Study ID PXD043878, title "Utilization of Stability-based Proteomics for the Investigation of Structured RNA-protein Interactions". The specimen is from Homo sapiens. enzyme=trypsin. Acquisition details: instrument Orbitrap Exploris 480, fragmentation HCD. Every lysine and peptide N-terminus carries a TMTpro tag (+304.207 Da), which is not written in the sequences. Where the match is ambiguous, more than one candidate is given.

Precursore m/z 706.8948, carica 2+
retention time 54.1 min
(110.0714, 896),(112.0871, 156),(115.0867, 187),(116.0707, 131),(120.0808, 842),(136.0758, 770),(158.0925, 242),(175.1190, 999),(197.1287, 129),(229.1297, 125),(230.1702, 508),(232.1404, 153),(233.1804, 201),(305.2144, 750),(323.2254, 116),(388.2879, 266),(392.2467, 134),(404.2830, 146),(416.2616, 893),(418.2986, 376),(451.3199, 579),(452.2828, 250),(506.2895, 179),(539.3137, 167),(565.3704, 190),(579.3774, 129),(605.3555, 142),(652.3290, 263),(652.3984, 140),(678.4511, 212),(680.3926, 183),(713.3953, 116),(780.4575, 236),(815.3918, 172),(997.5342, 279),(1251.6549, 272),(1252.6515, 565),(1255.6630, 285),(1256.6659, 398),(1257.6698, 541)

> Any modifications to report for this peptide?
The answer is no.

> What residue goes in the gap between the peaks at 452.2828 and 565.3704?
The two peaks differ by 113.0876; this matches leucine or isoleucine (L/I), residue mass 113.0841.

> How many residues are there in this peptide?
The peptide is 10 residues long.

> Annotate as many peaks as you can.
- R-NH3 immonium, 112.0871
- F immonium, 120.0808
- y1-NH3, 158.0925
- y1, 175.1190
- y2-NH3, 229.1297
- intact tag, 305.2144
- y4, 416.2616
- b1, 452.2828
- b2, 565.3704
- b3, 678.4511
- b6, 997.5342

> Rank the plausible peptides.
{"FLICTDVAAR": "near certain, 99%"}

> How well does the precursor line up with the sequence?
By calculation the m/z is 706.8982, which means an error of -4.8 ppm.

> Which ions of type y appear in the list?
y1 and y4.